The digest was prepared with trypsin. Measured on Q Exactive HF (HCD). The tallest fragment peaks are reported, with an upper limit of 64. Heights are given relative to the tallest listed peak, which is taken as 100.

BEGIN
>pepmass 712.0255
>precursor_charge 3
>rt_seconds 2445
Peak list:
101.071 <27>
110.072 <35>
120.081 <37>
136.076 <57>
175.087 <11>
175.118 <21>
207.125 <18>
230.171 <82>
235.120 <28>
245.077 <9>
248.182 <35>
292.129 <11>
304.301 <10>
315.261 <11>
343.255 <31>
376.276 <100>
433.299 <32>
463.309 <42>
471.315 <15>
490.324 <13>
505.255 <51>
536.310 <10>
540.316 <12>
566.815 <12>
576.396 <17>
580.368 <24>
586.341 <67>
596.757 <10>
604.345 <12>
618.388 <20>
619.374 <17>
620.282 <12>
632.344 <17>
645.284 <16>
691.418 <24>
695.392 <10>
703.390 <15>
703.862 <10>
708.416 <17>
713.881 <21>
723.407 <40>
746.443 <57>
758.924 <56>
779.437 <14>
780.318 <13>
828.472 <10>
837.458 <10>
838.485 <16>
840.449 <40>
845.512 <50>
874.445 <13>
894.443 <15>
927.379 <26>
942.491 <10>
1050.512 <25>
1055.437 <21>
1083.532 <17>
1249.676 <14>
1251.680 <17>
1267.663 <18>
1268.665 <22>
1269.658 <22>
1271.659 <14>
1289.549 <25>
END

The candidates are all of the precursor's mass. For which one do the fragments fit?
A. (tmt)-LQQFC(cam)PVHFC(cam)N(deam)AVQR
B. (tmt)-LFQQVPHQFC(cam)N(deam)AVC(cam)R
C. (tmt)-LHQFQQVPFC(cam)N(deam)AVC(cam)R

Option B, (tmt)-LFQQVPHQFC(cam)N(deam)AVC(cam)R.

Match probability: 0.99
Ion assignments: 175.12 [y(1)], 505.26 [y(4)], 620.28 [y(5)], 780.32 [y(6)], 927.38 [y(7)], 1055.44 [y(8)], 596.76 [y(9)(2+)], 1289.55 [y(10)], 645.28 [y(10)(2+)], 343.26 [b(1)], 490.32 [b(2)], 618.39 [b(3)], 746.44 [b(4)], 845.51 [b(5)], 540.32 [b(7)(2+)], 604.35 [b(8)(2+)], 828.47 [b(5)-NH3], 315.26 [a(1)], 101.07 [imm Q], 110.07 [imm H], 120.08 [imm F], 230.17 [intact tag]